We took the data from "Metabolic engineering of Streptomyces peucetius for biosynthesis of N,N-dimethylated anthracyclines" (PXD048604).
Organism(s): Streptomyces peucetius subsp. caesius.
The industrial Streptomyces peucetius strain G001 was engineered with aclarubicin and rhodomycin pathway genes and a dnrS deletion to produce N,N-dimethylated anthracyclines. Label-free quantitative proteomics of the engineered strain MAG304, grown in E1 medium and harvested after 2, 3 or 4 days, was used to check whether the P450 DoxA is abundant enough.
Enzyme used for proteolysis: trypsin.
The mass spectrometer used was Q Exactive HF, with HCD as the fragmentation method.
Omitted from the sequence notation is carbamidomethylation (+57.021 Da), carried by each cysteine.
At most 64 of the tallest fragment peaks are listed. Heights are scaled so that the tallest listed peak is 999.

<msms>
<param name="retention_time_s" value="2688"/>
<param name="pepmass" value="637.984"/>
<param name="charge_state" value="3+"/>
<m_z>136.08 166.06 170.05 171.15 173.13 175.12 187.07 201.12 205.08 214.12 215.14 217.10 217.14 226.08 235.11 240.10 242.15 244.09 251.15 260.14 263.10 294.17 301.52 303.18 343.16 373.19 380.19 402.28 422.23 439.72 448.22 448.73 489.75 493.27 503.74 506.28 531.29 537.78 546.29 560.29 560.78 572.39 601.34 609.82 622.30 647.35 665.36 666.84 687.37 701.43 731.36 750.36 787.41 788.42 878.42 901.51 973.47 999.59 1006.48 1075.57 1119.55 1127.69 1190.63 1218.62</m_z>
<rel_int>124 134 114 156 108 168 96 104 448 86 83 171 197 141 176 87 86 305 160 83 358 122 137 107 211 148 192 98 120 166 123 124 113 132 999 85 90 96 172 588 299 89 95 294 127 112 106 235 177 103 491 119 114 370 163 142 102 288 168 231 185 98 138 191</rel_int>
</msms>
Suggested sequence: RHQAEQQQLVNEVFDA [99%]
Mods: none
Elemental formula: C81H126N26O28
Calculated mass: 1910.9235 Da
Intensity explained: 42%
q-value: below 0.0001
Taxon: Streptomyces peucetius
Order not fixed by the main ion series: R1-H2, V13-F14, D15-A16
Assignments:
205.08 → y2
294.17 → b2
422.23 → b3
493.27 → b4
622.30 → b5
750.36 → b6
878.42 → b7
439.72 → b7^2+
1006.48 → b8
503.74 → b8^2+
1119.55 → b9
560.29 → b9^2+
1218.62 → b10
609.82 → b10^2+
666.84 → b11^2+
731.36 → b12^2+
187.07 → y2-H2O
343.16 → internal VNE